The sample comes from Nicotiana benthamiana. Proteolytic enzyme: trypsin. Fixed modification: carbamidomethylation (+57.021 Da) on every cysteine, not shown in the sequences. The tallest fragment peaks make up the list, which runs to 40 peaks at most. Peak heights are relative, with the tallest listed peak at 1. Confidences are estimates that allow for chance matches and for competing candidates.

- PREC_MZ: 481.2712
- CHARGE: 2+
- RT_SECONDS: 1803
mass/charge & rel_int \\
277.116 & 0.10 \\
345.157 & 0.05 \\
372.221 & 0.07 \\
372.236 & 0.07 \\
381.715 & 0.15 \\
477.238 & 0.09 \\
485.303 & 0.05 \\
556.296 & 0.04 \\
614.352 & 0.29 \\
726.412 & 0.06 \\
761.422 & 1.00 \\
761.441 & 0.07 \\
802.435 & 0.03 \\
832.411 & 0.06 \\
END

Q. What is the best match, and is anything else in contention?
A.
1. SIFEIPGAK - 0.99

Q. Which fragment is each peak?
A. 761.422 -> y7, 614.352 -> y6, 477.238 -> b4, 372.221 -> y4, 485.303 -> y5